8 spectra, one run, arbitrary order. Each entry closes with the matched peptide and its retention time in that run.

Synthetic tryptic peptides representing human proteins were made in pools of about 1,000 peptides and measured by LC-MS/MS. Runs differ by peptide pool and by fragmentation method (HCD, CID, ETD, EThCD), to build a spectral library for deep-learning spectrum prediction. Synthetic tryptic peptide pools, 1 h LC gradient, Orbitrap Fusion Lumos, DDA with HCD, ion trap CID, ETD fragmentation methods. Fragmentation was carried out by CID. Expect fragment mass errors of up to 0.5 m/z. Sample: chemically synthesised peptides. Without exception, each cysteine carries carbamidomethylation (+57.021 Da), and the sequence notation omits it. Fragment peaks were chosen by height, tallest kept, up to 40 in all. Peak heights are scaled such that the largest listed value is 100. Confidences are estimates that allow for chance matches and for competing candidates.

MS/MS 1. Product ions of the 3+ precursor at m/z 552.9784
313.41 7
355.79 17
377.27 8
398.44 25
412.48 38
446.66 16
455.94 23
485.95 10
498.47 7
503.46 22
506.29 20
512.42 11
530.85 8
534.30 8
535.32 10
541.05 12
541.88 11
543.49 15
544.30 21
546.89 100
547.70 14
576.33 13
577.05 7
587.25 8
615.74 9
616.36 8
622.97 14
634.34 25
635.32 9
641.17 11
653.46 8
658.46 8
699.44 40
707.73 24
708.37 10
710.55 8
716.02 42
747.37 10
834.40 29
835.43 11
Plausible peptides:
1. FLRVHGISLQETTR (near certain)
Fragment matches: 377.27 y3, 506.29 y4, 634.34 y5, 747.37 y6, 834.40 y7, 653.46 b5, 710.55 b6, 355.79 b6^2+, 412.48 b7^2+, 455.94 b8^2+, 512.42 b9^2+, 576.33 b10^2+, 641.17 b11^2+, 616.36 y5-H2O, 546.89 parent-H2O^3+, 635.32 y5 isotope, 835.43 y7 isotope
RT (min): 31.4

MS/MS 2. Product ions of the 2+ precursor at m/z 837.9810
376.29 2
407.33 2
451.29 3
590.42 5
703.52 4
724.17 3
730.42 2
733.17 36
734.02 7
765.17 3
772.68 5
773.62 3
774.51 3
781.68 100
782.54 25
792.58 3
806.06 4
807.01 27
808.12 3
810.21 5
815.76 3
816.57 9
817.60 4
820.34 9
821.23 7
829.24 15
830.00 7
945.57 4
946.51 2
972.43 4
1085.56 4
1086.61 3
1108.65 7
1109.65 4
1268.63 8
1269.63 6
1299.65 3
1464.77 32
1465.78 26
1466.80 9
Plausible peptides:
1. LPPVCYEIITLKTK (near certain)
Fragment matches: 376.29 y3, 590.42 y5, 703.52 y6, 816.57 y7, 945.57 y8, 1108.65 y9, 1268.63 y10, 1464.77 y12, 733.17 y12^2+, 781.68 y13^2+, 407.33 b4, 730.42 b6, 972.43 b8, 1085.56 b9, 1299.65 b11, 829.24 parent-H2O^2+, 817.60 y7 isotope, 946.51 y8 isotope, 1086.61 b9 isotope, 1109.65 y9 isotope, 1269.63 y10 isotope, 1465.78 y12 isotope
RT (min): 42.1

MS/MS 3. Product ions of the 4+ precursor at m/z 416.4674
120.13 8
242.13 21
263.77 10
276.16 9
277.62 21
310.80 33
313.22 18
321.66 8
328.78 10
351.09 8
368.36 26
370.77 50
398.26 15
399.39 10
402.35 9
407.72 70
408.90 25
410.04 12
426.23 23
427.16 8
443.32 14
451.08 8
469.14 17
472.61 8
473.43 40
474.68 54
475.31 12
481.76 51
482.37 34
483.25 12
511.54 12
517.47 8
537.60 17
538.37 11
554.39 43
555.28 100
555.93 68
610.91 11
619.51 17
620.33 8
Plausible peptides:
1. LQALQFQVDHGNHR (near certain)
Fragment matches: 483.25 y4, 620.33 y5, 310.80 y5^2+, 368.36 y6^2+, 481.76 y8^2+, 555.28 y9^2+, 370.77 y9^3+, 474.68 y12^3+, 242.13 b2, 313.22 b3, 554.39 b5, 472.61 y8-H2O^2+, 398.26 a4, 426.23 y3 or b4, 619.51 b11^2+ or y10^2+, 120.13 Imm-F
RT (min): 28.0

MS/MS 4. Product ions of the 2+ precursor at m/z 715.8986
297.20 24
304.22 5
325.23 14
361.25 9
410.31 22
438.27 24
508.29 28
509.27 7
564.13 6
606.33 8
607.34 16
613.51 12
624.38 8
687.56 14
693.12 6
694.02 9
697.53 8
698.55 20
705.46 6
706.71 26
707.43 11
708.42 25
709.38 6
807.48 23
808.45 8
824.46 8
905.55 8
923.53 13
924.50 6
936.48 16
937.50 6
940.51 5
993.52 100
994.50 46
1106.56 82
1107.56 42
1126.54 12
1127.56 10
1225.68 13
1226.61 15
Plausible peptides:
1. GPGILGEVTVFWR (very likely)
Fragment matches: 361.25 y2, 508.29 y3, 607.34 y4, 708.42 y5, 807.48 y6, 936.48 y7, 993.52 y8, 1106.56 y9, 687.56 y12^2+, 325.23 b4, 438.27 b5, 624.38 b7, 824.46 b9, 923.53 b10, 606.33 b7-H2O, 705.46 b8-H2O, 905.55 b10-H2O, 297.20 a4, 410.31 a5, 706.71 parent-H2O^2+, 509.27 y3 isotope, 709.38 y5 isotope, 808.45 y6 isotope, 924.50 b10 isotope, 937.50 y7 isotope, 994.50 y8 isotope, 1107.56 y9 isotope
RT (min): 56.8

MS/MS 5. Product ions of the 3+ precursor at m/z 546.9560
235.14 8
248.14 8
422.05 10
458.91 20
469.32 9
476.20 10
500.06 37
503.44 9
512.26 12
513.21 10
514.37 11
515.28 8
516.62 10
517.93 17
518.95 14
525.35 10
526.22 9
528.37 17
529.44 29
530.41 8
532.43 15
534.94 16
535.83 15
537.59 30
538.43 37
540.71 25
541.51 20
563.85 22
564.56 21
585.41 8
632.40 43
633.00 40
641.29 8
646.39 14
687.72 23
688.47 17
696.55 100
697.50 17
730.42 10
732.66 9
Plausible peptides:
1. SCQHQGVRTPSLLR (near certain)
Fragment matches: 585.41 y5, 500.06 y9^2+, 563.85 y10^2+, 632.40 y11^2+, 696.55 y12^2+, 248.14 b2, 641.29 b5, 422.05 y7^2+ or y11^3+
RT (min): 22.9

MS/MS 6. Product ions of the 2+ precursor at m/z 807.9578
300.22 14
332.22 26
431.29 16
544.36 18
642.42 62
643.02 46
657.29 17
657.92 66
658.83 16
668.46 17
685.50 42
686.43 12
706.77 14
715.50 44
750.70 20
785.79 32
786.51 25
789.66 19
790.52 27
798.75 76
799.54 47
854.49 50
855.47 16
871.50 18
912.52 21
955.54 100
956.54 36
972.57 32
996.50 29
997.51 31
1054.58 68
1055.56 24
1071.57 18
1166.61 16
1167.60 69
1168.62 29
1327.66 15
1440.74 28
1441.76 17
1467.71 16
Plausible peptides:
1. MAEVLVTGEQLRLR (near certain)
Fragment matches: 685.50 y5, 871.50 y7, 972.57 y8, 1071.57 y9, 642.42 y11^2+, 332.22 b3, 431.29 b4, 544.36 b5, 1327.66 b12, 1440.74 b13, 668.46 y5-NH3, 1166.61 y10-H2O, 912.52 b9-H2O, 798.75 parent-H2O^2+, 686.43 y5 isotope, 1441.76 b13 isotope
RT (min): 38.7

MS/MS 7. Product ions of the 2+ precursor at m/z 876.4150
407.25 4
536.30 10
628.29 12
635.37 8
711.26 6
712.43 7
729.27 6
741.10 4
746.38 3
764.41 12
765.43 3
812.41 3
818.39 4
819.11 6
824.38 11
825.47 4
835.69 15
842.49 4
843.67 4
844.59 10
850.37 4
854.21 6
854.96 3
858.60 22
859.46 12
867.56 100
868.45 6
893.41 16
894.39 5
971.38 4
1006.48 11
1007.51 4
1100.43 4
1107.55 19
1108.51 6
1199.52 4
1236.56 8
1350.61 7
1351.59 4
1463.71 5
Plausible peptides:
1. QCLNETLEEVEM[+15.9949]LK (near certain)
Fragment matches: 407.25 y3, 536.30 y4, 635.37 y5, 764.41 y6, 893.41 y7, 1006.48 y8, 1107.55 y9, 1236.56 y10, 1350.61 y11, 1463.71 y12, 812.41 y13^2+, 628.29 b5-NH3, 729.27 b6-NH3, 842.49 b7-NH3, 971.38 b8-NH3, 1100.43 b9-NH3, 1199.52 b10-NH3, 867.56 parent-H2O^2+, 765.43 y6 isotope, 894.39 y7 isotope, 1007.51 y8 isotope, 1108.51 y9 isotope, 1351.59 y11 isotope
RT (min): 44.5

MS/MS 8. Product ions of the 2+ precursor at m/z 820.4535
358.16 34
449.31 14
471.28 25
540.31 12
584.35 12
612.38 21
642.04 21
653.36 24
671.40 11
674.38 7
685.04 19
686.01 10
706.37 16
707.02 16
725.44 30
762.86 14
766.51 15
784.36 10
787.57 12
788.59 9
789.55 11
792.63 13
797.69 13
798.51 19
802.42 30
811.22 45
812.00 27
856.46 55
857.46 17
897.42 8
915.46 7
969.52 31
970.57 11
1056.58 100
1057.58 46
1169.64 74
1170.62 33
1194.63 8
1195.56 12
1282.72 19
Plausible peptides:
1. DLEILSIMLYSSKK (near certain)
Fragment matches: 449.31 y4, 612.38 y5, 725.44 y6, 856.46 y7, 969.52 y8, 1056.58 y9, 1169.64 y10, 1282.72 y11, 642.04 y11^2+, 706.37 y12^2+, 762.86 y13^2+, 358.16 b3, 471.28 b4, 584.35 b5, 671.40 b6, 784.36 b7, 915.46 b8, 653.36 b6-H2O, 766.51 b7-H2O, 897.42 b8-H2O, 811.22 parent-H2O^2+, 857.46 y7 isotope, 970.57 y8 isotope, 1057.58 y9 isotope, 1170.62 y10 isotope
RT (min): 56.1